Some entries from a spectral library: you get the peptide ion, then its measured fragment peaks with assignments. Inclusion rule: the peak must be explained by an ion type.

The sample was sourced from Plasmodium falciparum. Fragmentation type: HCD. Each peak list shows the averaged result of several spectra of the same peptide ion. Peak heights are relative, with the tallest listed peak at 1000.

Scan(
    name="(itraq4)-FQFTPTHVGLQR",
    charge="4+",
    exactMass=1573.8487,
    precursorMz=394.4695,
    peak_mz=[810.464,709.416,572.356,567.310,539.314,473.287,456.261,420.240,416.265,405.736,392.244,355.211,338.185,336.169,318.158,303.180,292.180,286.153,264.185,239.116,237.136,221.105,209.141,199.109,175.120,171.114,158.093,145.109,143.119,110.072,101.072],
    abundance=[109,180,695,119,115,857,61,505,73,83,76,304,58,71,85,86,601,149,137,234,160,78,292,61,341,186,63,498,72,1000,76],
    annotation=["y(7)","y(6)","y(5)","b(3)","a(3)","y(4)","y(4)-17","b(2)","y(3)","y(7)^2+","a(2)","y(6)^2+","int. THV","int. PTH","int. PTH-18","y(2)","b(1)","y(2)-17","a(1)","int. TH","int. HV","int. TH-18","int. HV-28","int. TP","y(1)","int. GL","y(1)-17","whole tag","int. GL-28","imm H","imm Q"]
)
Confidence: secure

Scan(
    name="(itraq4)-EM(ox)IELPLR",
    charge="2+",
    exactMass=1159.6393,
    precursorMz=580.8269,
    peak_mz=[887.503,823.503,776.400,740.468,712.399,663.315,627.382,599.315,572.317,571.821,548.828,534.272,498.340,385.255,368.229,357.188,274.152,246.156,175.119,158.092,145.109],
    abundance=[18,117,37,45,37,94,74,85,25,25,1000,28,153,50,29,28,28,23,38,20,81],
    annotation=["y(7)","y(7)-64","b(5)","y(6)","b(5)-64","b(4)","y(5)","b(4)-64","prec-17^2+","prec-18^2+","prec-64^2+","b(3)","y(4)","y(3)","y(3)-17","b(2)-64","b(1)","a(1)","y(1)","y(1)-17","whole tag"]
)
Confidence: secure

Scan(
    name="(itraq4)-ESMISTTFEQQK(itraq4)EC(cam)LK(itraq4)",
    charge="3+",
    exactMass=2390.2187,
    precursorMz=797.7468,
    peak_mz=[1076.604,965.568,893.965,876.424,850.451,799.925,792.074,775.372,749.406,693.372,692.339,675.364,674.327,611.346,605.309,602.834,577.312,564.329,538.805,492.224,483.287,474.213,464.229,404.299,361.184,332.162,291.214,274.151,249.122,246.156,221.128,219.079,191.084,145.108],
    abundance=[72,145,168,86,77,76,73,73,87,207,103,86,129,78,358,139,131,271,73,844,71,136,376,239,458,81,1000,400,76,342,84,140,101,524],
    annotation=["y(6)-17","y(5)","y(12)^2+","b(7)-18","y(11)^2+","y(10)^2+","prec-17^3+","b(6)-18","y(9)^2+","y(4)","b(5)","y(4)-18","b(5)-18","y(7)^2+","b(4)","y(7)-17^2+","a(4)","y(3)","y(6)-17^2+","b(3)","y(5)^2+","b(3)-18","a(3)","y(2)","b(2)","int. SMI","y(1)","b(1)","int. TF","a(1)","int. TF-28","int. SM","int. SM-28","whole tag"]
)
Confidence: secure

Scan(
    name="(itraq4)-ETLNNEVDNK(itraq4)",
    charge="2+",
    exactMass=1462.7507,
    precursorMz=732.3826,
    peak_mz=[1190.612,1089.568,1059.505,1042.485,976.480,959.456,944.479,862.439,845.414,828.388,827.404,817.419,748.397,730.384,723.872,723.376,717.362,716.371,699.348,688.380,619.354,602.327,601.339,574.333,520.285,503.260,488.285,470.274,460.289,405.258,388.232,375.200,357.190,291.215,274.188,274.152,246.157,145.109],
    abundance=[137,83,147,77,235,77,61,169,262,75,36,37,97,66,465,204,67,160,18,25,228,273,38,40,308,32,173,38,131,1000,229,262,55,481,14,228,163,242],
    annotation=["y(9)","y(8)","b(8)","b(8)-17","y(7)","y(7)-17","b(7)","y(6)","b(6)","b(6)-17","b(6)-18","a(6)","y(5)","y(5)-18","prec-17^2+","prec-18^2+","b(5) iso1","b(5)","b(5)-17","a(5)","y(4)","b(4)","y(4)-18","a(4)","y(3)","y(3)-17","b(3)","b(3)-18","a(3)","y(2)","y(2)-17","b(2)","b(2)-18","y(1)","y(1)-17","b(1)","a(1)","whole tag"]
)
Confidence: secure

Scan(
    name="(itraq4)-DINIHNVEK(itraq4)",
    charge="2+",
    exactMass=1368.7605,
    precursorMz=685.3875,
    peak_mz=[1110.645,997.562,883.517,851.454,770.433,737.413,676.880,633.373,616.350,600.352,572.357,555.826,519.329,487.266,480.222,459.272,420.260,402.249,385.720,373.223,345.227,291.216,260.137,252.110,251.152,223.156,145.109,110.072],
    abundance=[64,131,144,113,668,112,164,517,63,420,134,88,260,949,76,114,335,130,86,148,67,1000,425,70,163,61,265,567],
    annotation=["y(8)","y(7)","y(6)","b(6)","y(5)","b(5)","prec-17^2+","y(4)","y(4)-17","b(4)","a(4)","y(8)^2+","y(3)","b(3)","int. HNVE","a(3)","y(2)","y(2)-18","y(5)^2+","b(2)","a(2)","y(1)","b(1)","int. HN","int. IH","int. IH-28","whole tag","imm H"]
)
Confidence: secure